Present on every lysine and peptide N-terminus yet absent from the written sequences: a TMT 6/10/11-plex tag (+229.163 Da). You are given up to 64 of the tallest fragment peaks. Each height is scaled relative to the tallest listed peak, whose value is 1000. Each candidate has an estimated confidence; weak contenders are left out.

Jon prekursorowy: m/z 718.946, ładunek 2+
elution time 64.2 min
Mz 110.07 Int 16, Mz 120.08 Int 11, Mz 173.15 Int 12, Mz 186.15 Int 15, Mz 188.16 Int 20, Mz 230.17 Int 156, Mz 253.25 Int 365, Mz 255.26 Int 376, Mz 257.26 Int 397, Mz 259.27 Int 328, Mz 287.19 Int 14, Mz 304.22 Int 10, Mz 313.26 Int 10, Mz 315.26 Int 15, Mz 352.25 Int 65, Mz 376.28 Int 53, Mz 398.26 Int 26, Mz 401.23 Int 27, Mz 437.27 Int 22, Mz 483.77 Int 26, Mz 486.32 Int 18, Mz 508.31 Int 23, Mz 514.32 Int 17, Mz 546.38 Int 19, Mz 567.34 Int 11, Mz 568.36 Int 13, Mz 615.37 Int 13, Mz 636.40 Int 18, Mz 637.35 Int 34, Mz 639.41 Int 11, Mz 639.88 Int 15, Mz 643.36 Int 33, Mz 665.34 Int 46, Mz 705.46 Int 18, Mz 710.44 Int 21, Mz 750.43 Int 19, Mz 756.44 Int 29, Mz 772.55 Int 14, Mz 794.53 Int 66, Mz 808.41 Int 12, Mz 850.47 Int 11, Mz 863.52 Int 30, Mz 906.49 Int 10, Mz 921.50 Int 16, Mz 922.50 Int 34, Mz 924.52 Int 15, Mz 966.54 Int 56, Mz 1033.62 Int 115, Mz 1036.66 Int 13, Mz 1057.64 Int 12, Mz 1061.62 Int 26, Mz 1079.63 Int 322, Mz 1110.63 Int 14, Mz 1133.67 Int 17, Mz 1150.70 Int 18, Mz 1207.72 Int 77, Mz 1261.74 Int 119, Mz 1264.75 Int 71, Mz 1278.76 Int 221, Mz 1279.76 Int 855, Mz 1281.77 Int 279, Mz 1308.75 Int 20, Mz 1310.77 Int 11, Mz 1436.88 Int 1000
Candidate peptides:
- GNLELLGLK and a sodium ion in place of a proton (+21.982 Da), position not fixed by the fragments	40%
- something else	60%
Neutral mass: 1435.877 Da
Peak labels: 1436.88 -> prec | 230.17 -> intact tag | 1033.62 -> a8 | 376.28 -> y1 | 665.34 -> b4 | 637.35 -> a4 | 401.23 -> b2 | 1061.62 -> b8 | 710.44 -> prec-NH3^2 | 546.38 -> y3 | 486.32 -> a3 | 1150.70 -> y8 | 1133.67 -> y8-NH3 | 514.32 -> b3 | 287.19 -> b1 | 772.55 -> y5 | 1036.66 -> y7 | 567.34 -> y8-NH3^2

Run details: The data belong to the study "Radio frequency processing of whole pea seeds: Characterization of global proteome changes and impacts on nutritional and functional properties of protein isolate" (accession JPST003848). The sample was taken from Lathyrus oleraceus subsp. oleraceus. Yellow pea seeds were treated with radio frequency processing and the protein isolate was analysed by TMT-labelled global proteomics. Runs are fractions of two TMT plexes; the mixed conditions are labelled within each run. Proteins were subjected to digestion with trypsin. The instrument was Q Exactive.